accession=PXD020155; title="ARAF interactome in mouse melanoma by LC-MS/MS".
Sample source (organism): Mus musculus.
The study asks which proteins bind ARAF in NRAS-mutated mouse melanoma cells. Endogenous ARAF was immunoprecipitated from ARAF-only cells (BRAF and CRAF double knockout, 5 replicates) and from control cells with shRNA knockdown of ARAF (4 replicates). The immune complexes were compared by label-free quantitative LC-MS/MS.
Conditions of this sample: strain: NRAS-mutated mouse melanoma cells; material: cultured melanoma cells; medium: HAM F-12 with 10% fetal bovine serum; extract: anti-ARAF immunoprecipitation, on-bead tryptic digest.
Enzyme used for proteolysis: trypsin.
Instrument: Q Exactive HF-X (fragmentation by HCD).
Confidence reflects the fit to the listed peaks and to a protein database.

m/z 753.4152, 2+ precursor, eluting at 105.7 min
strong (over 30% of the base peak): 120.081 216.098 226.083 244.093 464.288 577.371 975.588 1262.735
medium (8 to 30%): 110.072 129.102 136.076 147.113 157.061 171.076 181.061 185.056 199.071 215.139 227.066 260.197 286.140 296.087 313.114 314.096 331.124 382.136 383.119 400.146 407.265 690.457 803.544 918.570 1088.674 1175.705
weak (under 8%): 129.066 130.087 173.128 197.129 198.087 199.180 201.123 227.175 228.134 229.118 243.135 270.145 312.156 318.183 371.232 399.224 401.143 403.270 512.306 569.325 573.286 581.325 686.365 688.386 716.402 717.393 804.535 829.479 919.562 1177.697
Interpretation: NESSLGDLLLGFLK (99%)
Modifications: none
Formula: C68H112N16O22
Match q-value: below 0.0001
What each peak is:
mz,ion
147.113,y1
260.197,y2
407.265,y3
464.288,y4
577.371,y5
690.457,y6
803.544,y7
918.570,y8
975.588,y9
1088.674,y10
1175.705,y11
1262.735,y12
244.093,b2
331.124,b3
129.102,y1-H2O
130.087,y1-NH3
226.083,b2-H2O
227.066,b2-NH3
313.114,b3-H2O
314.096,b3-NH3
400.146,b4-H2O
216.098,a2
173.128,internal SL-CO
199.180,internal LL-CO
201.123,internal SL
227.175,internal LL
229.118,internal DL
286.140,internal LGD
318.183,internal LGF
399.224,internal LGDL
120.081,immonium F